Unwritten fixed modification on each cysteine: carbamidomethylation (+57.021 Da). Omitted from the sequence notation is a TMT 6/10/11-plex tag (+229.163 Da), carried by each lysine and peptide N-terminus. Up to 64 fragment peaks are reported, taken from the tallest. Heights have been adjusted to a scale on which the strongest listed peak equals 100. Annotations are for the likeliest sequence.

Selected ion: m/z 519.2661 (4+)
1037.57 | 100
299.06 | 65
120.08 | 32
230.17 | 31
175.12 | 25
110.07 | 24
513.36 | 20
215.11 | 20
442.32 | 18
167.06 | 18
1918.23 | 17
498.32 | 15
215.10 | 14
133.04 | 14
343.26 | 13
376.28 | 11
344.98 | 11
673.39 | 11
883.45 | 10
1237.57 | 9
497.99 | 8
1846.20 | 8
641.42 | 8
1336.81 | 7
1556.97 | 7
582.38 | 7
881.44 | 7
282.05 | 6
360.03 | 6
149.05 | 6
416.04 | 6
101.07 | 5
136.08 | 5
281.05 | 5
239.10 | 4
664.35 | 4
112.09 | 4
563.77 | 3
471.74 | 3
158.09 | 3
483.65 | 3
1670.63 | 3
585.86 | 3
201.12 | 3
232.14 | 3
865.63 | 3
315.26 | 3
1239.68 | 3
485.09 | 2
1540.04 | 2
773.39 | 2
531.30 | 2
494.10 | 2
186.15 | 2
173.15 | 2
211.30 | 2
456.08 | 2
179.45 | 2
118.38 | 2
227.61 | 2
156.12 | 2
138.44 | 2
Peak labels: 175.12 [y1], 531.30 [y4], 563.77 [y10^2], 343.26 [b1], 442.32 [b2], 513.36 [b3], 673.39 [b4], 158.09 [y1-NH3], 1237.57 [y11-NH3], 315.26 [a1], 101.07 [Imm-Q], 110.07 [Imm-H], 112.09 [Imm-R-NH3], 120.08 [Imm-F], 133.04 [Imm-C(cam)], 230.17 [intact tag]
Possible peptides:
#1 LVACFQGQHGTDAERR [very strong, 99%]
PTMs: only the fixed ones
Elemental formula: C84[13C]4H141N28[15N]O27S
Monoisotopic mass: 2073.0377 Da
Error: -1.2 ppm
Share of listed intensity explained: 34%
Species: Homo sapiens
Order not shown by the fragments: F5-Q6, G7-D12, A13-R15

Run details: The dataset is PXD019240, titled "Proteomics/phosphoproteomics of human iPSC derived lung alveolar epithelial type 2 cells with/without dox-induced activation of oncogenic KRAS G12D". Sample source (organism): Homo sapiens. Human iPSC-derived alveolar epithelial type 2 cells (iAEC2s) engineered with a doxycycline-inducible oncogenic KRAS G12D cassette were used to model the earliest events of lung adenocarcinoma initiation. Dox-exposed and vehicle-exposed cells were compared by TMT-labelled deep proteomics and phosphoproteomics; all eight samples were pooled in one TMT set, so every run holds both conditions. Sample details: strain: iPSC line with NKX2-1 GFP and SFTPC tdTomato reporters; material: iPSC-derived alveolar epithelial type 2 cells; genotype: doxycycline-inducible KRAS G12D in AAVS1; extract: whole proteome; tmt mix: doxycycline vs vehicle. Peptides were generated by digestion with trypsin. Data were collected on Q Exactive HF-X. Processing: isotope clusters collapsed and converted to charge 1; other peaks left as measured.